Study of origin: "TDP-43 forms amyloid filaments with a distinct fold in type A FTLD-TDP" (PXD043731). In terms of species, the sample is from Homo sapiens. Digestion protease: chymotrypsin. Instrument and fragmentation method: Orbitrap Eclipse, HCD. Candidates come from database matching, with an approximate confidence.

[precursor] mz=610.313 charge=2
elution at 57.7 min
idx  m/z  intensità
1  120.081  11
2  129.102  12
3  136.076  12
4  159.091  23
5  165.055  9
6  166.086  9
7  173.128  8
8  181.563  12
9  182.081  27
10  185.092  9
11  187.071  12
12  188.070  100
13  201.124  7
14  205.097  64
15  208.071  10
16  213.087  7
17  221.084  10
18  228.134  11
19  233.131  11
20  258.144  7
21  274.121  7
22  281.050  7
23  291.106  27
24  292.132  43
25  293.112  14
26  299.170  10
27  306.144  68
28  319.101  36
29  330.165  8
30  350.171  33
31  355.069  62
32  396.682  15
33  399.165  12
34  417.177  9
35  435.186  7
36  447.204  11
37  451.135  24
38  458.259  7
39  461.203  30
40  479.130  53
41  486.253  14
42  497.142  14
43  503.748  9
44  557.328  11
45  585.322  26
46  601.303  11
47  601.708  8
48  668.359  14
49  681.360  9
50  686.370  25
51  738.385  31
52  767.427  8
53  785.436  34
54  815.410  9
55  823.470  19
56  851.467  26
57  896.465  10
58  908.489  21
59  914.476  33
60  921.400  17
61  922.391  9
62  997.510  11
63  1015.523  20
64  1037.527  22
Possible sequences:
1) KEEVVTVETW (99%)
Monoisotopic mass: 1218.6132 Da
Organism: Homo sapiens
Measured neutral mass: 1218.611 Da
Order not fixed by the main ion series: K1-E2, E3-V4
Interpreted peaks:
ion	m/z
immonium W	159.09
y1	205.10
b2	258.14
y2	306.14
int TVE	330.17
y3-H2O	417.18
y3	435.19
a4	458.26
b4	486.25
a5	557.33
b5	585.32
p-H2O^2	601.30
b6-H2O	668.36
b6	686.37
b7-H2O	767.43
b7	785.44
b8-H2O	896.47
b8	914.48
b9-H2O	997.51
b9	1015.52